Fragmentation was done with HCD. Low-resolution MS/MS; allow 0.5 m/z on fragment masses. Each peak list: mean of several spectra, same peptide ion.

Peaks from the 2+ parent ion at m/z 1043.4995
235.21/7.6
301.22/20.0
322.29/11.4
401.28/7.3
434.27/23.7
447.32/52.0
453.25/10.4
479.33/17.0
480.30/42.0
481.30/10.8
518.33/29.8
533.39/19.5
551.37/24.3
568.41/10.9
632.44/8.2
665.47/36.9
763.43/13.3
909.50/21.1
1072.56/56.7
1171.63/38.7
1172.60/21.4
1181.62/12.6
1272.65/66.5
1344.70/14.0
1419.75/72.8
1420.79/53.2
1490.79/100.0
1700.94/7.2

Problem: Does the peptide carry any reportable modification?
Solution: None.

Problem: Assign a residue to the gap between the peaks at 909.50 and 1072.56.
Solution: Difference 163.06, in line with tyrosine (Y) (residue mass 163.06).

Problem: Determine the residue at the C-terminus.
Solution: K, lysine.

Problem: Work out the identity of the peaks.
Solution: y3+ = 447.32, b5-H2O+ = 479.33, b5-NH3+ = 480.30, b5-NH3+ M+1 = 481.30, y4+ = 518.33, a6+ = 568.41, y5+ = 665.47, y6-NH3+ = 763.43, y7+ = 909.50, y8+ = 1072.56, y9+ = 1171.63, y9+ M+1 = 1172.60, y10+ = 1272.65, y11+ = 1419.75, y11+ M+1 = 1420.79, y12+ = 1490.79, y14-H2O+ = 1700.94

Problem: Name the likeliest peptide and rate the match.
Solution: NGPVEVAFTVYEDFAHYK
Match confidence: 99%